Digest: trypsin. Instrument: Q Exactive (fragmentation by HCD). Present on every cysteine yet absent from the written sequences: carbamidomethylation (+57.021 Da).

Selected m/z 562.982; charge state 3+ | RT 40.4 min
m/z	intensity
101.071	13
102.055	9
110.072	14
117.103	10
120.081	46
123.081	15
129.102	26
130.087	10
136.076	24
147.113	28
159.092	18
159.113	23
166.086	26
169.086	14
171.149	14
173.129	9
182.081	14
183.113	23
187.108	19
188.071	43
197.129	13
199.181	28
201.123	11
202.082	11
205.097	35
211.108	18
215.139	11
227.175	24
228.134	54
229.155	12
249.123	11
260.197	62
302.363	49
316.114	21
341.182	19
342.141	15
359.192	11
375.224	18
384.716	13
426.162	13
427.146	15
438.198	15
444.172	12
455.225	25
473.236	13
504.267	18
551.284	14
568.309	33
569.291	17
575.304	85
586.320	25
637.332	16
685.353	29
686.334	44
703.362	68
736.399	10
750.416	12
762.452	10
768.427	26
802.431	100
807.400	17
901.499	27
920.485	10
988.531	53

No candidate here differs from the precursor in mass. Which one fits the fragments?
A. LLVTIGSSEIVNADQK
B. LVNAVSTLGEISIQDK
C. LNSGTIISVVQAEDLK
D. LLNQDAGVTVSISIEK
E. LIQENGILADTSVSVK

Result: C, LNSGTIISVVQAEDLK. The matched b and y ions number 2 for A, 1 for B, 12 for C, 2 for D and 3 for E.

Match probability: 99%
Matched peaks: 147.113 (y1 +K), 260.197 (y2 +L), 375.224 (y3 +D), 504.267 (y4 +E), 575.304 (y5 +A), 703.362 (y6 +Q), 802.431 (y7 +V), 901.499 (y8 +V), 988.531 (y9 +S), 228.134 (b2 +LN), 473.236 (b5 +SGT), 586.320 (b6 +I), 129.102 (y1-H2O), 130.087 (y1-NH3), 685.353 (y6-H2O), 686.334 (y6-NH3), 211.108 (b2-NH3), 455.225 (b5-H2O), 568.309 (b6-H2O), 569.291 (b6-NH3), 768.427 (b8-H2O), 159.113 (int. SV-CO), 173.129 (int. IS-CO), 183.113 (int. IS-H2O), 187.108 (int. SV), 197.129 (int. TI-H2O), 199.181 (int. II-CO), 201.123 (int. IS), 202.082 (int. NS), 215.139 (int. TI), 227.175 (int. II), 316.114 (int. AED), 359.192 (int. SGTI), 444.172 (int. QAED), 101.071 (imm(Q)), 102.055 (imm(E))